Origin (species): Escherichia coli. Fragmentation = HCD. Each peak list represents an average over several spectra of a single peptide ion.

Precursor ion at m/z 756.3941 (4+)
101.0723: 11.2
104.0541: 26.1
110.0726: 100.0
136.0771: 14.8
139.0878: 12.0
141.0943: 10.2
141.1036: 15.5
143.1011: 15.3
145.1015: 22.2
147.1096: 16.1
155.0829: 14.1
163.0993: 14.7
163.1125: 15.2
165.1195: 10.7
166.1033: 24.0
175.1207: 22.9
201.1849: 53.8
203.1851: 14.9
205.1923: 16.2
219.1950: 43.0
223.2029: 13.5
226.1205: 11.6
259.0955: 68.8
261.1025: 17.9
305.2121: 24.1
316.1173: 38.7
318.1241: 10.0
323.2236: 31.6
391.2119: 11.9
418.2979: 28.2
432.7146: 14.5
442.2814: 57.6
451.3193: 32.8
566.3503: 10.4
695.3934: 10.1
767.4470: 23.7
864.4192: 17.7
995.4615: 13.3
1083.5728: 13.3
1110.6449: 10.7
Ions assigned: y1 +R = 175.1207, y4 +PVA = 442.2814, y7 +PID = 767.4470, b1 +[iTRAQ8plex]-I = 418.2979, b5 = 864.4192, b6 +M = 995.4615, int APG = 226.1205, int PGVH = 391.2119, immonium M = 104.0541, immonium H = 110.0726, immonium Y = 136.0771, cleaved tag = 305.2121
What it could be:
1. [iTRAQ8plex]-IGDNC[Carbamidomethyl]MLAPGVHIYTATHPIDPVAR (very likely)
Molecular formula: C126[13C]7H212N37[15N]O38S2 | Monoisotopic mass: 3021.5471 Da | Share of listed intensity explained: 38% | Bonds covered: 6 of 24 | Protein: Maltose O-acetyltransferase (maa, P77791) | Position in protein: 96-120 | Species: Escherichia coli